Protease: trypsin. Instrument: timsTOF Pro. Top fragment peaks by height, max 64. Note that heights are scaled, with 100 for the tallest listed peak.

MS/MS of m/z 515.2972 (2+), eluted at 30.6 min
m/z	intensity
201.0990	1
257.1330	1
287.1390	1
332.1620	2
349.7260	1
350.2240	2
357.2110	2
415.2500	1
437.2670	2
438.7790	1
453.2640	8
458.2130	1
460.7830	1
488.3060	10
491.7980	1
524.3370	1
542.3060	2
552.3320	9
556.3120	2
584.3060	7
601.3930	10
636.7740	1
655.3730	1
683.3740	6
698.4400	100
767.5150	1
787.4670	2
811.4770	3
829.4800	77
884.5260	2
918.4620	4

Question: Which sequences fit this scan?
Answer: TVMPILEVK
Confidence: confident
Other contenders: none in contention

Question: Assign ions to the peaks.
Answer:
332.1620	b3
349.7260	y6(2+)
357.2110	y3-H2O
415.2500	y7(2+)
488.3060	y4
542.3060	b5
601.3930	y5
655.3730	b6
698.4400	y6
811.4770	y7-H2O
829.4800	y7

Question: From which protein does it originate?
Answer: Protein kinase domain-containing protein (PDIGIT_LOCUS6275, A0A9W4UDX2), residues 149 to 157.